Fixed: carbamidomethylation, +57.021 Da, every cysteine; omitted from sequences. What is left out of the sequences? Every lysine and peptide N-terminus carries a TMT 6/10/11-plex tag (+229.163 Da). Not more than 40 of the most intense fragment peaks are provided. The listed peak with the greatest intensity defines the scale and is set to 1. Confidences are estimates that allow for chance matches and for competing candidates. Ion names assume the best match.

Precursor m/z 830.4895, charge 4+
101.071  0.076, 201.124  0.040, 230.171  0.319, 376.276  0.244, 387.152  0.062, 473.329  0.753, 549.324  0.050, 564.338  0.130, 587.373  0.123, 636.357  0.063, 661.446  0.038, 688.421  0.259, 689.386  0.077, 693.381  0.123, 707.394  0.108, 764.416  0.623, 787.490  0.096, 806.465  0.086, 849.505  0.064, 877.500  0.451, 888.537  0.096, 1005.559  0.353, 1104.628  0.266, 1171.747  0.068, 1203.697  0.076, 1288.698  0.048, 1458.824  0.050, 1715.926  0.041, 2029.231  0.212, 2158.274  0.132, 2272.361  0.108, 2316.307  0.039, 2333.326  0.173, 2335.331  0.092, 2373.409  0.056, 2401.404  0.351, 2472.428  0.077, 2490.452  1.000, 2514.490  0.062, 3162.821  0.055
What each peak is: 376.276 (y1 +K); 564.338 (y3 +GM); 693.381 (y4 +E); 806.465 (y5 +I); 1171.747 (b7); 2029.231 (b13); 2158.274 (b14 +E); 1715.926 (y13-H2O); 1458.824 (y20-NH3²⁺); 230.171 (whole tag)
Peptide candidates: {"GVITVKDGKTLNDELEIIEGMK": "probable, 90%"}
Modifications: only the fixed ones; Backbone bonds with an ion: 7 of 21; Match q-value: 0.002; Taxon: Homo sapiens; Measured neutral mass: 3317.929 Da; Residues the ladder does not order: G1-D7, G8-D13, L15-I17, G20-M21

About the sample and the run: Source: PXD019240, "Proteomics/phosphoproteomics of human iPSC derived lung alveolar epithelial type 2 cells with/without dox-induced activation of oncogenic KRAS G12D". Organism of origin: Homo sapiens. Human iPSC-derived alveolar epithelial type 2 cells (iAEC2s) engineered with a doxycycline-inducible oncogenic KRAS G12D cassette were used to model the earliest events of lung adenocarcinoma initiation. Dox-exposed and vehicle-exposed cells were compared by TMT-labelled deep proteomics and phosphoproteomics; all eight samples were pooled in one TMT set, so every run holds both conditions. Experimental condition: strain: iPSC line with NKX2-1 GFP and SFTPC tdTomato reporters; material: iPSC-derived alveolar epithelial type 2 cells; genotype: doxycycline-inducible KRAS G12D in AAVS1; extract: whole proteome; tmt mix: doxycycline vs vehicle. Proteolysis was carried out with trypsin. Note that the instrument was Q Exactive HF-X. Peaks come from MaxQuant's processed lists, in which most multiply charged fragments are given as 1+.